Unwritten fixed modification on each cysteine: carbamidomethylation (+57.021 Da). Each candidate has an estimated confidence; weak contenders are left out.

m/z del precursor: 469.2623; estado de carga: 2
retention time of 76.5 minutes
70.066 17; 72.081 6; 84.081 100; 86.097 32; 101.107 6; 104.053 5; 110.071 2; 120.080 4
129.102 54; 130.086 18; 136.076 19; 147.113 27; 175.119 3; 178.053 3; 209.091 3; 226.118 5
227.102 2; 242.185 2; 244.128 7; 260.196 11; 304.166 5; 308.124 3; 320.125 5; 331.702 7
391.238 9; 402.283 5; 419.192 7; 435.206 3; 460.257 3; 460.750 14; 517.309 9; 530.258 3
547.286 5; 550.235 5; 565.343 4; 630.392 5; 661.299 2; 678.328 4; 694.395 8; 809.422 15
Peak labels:
- 147.113: y1
- 260.196: y2
- 391.238: y3
- 694.395: y6
- 809.422: y7
- 244.128: b2
- 547.286: b5
- 678.328: b6
- 129.102: y1-H2O
- 130.086: y1-NH3
- 242.185: y2-H2O
- 226.118: b2-H2O
- 227.102: b2-NH3
- 530.258: b5-NH3
- 661.299: b6-NH3
- 101.107: a1
- 460.257: p-H2O 2+
- 460.750: p-NH3 2+
- 304.166: internal-GFV
- 320.125: internal-N[Deamidated]GF
- 419.192: internal-N[Deamidated]GFV
- 435.206: internal-GFVM
- 72.081: imm V
- 84.081: imm K-NH3
- 86.097: imm L/I
- 104.053: imm M
- 120.080: imm F
Leading candidate: KN[Deamidated]GFVMLK
Confidence: firm
Chemical formula: C43H72N10O11S; Theoretical neutral mass: 936.5103 Da; Precursor mass error: -0.2 ppm; Explained intensity: 81%; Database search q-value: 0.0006; Order not shown by the fragments: G3-V5

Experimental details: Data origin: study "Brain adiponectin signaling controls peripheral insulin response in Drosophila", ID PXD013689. The sample was prepared from Drosophila melanogaster. Anti-Myc µMACS immunoprecipitation from whole larval lysate, SDS elution, trypsin digestion, nanoLC-MS/MS on EASY-nLC 1000 with Q Exactive Plus; Mascot/Proline identification, spectral-count quantification with an edgeR negative-binomial test. Conditions of this sample: material: whole larvae lysate; extract: anti-Myc immunoprecipitation. Proteolysis was carried out with trypsin.